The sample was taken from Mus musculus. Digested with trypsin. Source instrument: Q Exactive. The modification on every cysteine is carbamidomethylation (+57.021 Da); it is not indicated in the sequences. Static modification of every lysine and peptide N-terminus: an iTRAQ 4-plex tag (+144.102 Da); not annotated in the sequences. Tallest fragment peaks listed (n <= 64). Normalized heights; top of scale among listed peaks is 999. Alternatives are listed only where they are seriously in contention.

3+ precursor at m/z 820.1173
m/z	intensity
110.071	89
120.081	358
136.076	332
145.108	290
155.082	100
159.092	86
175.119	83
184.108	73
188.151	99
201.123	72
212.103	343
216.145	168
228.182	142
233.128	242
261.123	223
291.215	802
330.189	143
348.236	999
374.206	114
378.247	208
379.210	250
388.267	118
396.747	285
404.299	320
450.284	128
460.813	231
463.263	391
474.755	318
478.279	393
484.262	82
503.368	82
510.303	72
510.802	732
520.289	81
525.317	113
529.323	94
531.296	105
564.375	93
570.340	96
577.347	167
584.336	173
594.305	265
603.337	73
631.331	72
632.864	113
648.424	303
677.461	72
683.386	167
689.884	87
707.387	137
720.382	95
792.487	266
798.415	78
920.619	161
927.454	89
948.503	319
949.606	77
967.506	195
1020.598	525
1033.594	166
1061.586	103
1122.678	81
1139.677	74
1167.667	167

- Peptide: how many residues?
  The peptide has 17 residues.

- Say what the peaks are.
  291.215,y1+
348.236,y2+
463.263,y3+
594.305,y4+
707.387,y5+
967.506,y7+
564.375,b2+
677.461,b3+
792.487,b4+
396.747,b4++
1020.598,b6+
510.802,b6++
1167.667,b7+
584.336,b7++
632.864,b8++
689.884,b9++
1139.677,a7+
184.108,PN-CO internal
212.103,PN internal
233.128,PY-CO internal
261.123,PY internal
374.206,LPY internal
120.081,imm(F)
136.076,imm(Y)
145.108,whole tag

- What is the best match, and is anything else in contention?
    FKLDLDFPNLPYLMDGK, very high

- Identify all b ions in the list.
  b2, b3, b4, b6, b7, b8 and b9.